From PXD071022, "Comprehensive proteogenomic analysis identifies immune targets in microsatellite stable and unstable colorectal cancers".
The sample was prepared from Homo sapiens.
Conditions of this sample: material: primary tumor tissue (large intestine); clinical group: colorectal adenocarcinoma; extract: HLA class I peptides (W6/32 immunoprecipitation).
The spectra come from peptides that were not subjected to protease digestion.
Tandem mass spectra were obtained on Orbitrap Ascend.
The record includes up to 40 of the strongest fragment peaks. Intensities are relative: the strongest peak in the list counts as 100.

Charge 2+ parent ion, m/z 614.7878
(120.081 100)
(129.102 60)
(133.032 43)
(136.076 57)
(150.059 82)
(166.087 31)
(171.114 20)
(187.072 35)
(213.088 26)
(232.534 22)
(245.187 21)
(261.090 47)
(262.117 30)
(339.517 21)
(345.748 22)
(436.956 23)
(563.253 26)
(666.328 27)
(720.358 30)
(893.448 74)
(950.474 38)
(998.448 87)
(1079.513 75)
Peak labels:
120.081	immonium F
150.059	y1
171.114	int LG
187.072	int GE
261.090	y2-H2O
262.117	int FN
563.253	y5
666.328	b5
893.448	b7
950.474	b8
1079.513	b9
Proposed sequence: KEFNFNLGEM
Reliability: 90%
Modified residues: none
Molecular formula: C55H81N13O17S
Monoisotopic mass: 1227.5594 Da
Share of listed intensity explained: 56%
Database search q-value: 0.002
Source protein: Magnesium transporter NIPA1 (NIPA1, Q7RTP0)
Species: Homo sapiens
Precursor neutral mass: 1227.561 Da
Order not shown by the fragments: K1-F5, N6-L7